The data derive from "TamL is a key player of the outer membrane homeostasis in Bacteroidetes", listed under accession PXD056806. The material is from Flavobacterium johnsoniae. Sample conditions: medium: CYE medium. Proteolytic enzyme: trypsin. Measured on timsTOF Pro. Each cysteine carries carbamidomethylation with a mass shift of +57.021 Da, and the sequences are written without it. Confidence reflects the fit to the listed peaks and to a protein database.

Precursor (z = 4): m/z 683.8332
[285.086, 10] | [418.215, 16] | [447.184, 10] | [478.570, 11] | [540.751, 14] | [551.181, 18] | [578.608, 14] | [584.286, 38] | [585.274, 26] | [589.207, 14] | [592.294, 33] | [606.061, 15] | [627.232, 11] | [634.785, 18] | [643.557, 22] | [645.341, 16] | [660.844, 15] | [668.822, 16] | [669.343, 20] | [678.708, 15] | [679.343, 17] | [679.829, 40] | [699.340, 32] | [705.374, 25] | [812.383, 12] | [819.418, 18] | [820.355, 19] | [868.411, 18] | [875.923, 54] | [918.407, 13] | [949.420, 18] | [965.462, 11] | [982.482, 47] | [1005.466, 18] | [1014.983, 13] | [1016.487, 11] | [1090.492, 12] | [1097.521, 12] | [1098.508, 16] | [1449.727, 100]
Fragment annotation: 540.75 is y9-NH3²⁺ | 584.29 is b14³⁺ | 592.29 is y5 | 679.34 is p-H2O⁴⁺ | 705.37 is y6 | 819.42 is y7 | 875.92 is b14²⁺ | 965.46 is y8-NH3 | 982.48 is y8 | 1005.47 is b16-H2O²⁺ | 1097.52 is y9 | 1449.73 is b12
First choice: KNYYHKPVASFNWDYNINETTK
Est. probability: 90%
Modified residues: none | Molecular formula: C126H178N32O37 | Calculated mass: 2731.3031 Da | Error: +0.2 ppm | Share of listed intensity explained: 45% | Bonds covered: 6 of 21 | From protein: TonB-dependent Receptor Plug Domain (SAMN05444388_10978, A0A1M5S0F2) | Precursor neutral mass: 2731.304 Da | Order not fixed by the main ion series: K1-N12, N18-K22